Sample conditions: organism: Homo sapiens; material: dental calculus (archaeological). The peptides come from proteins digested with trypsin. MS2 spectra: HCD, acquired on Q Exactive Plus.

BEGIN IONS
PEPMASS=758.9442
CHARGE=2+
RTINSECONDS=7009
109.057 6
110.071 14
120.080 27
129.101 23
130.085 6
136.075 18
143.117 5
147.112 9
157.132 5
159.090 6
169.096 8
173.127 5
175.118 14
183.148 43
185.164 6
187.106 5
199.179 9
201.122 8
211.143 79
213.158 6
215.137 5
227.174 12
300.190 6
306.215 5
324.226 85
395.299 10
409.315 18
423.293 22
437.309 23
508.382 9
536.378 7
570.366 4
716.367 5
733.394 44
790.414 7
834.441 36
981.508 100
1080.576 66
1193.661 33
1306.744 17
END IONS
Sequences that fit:
* LPLLVFTPYQAVR, confident
Mods: none; Formula: C74H117N17O17; Precursor error: -4.9 ppm; Intensity explained: 84%; Precursor neutral mass: 1515.874 Da; Order taken from the database: L1-P2, P8-V12
Annotation: 120.080 (immonium F), 136.075 (immonium Y), 175.118 (y1), 183.148 (a2), 185.164 (int(LV-CO)), 199.179 (int(LL-CO)), 211.143 (b2), 213.158 (int(LV)), 227.174 (int(LL)), 306.215 (b3-H2O), 324.226 (b3), 409.315 (a4), 423.293 (int(PLLV)), 437.309 (b4), 508.382 (a5), 536.378 (b5), 716.367 (y6-NH3), 733.394 (y6), 834.441 (y7), 981.508 (y8), 1080.576 (y9), 1193.661 (y10), 1306.744 (y11)